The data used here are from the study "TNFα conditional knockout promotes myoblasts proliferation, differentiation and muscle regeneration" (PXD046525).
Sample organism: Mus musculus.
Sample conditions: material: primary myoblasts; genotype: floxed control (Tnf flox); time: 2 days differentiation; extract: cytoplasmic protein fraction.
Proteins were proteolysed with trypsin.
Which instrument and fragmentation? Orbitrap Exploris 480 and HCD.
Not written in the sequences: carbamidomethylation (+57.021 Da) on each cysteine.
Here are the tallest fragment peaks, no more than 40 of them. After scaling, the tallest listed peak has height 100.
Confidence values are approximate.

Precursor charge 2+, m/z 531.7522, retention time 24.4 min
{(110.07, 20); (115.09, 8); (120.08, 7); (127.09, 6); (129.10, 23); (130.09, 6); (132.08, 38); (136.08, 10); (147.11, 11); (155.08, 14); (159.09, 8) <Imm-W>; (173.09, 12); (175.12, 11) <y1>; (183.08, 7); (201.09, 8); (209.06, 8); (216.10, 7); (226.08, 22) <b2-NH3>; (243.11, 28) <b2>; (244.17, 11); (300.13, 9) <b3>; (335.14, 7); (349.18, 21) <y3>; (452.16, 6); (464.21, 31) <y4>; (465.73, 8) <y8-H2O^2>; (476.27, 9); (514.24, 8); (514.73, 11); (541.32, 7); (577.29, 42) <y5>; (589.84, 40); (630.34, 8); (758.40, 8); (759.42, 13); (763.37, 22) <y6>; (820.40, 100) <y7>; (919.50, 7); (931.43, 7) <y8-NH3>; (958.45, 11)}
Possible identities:
  NQGWLDSSR | 0.99
Modified residues: none
Formula: C44H67N15O16
Monoisotopic mass: 1061.4890 Da
Mass error: +0.8 ppm
Cleavages seen: 6 of 8
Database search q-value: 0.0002
From protein: Fermitin family homolog 2 (Fermt2, Q8CIB5)
Cleavage: one end was not made by the enzyme
Order taken from the database: N1-Q2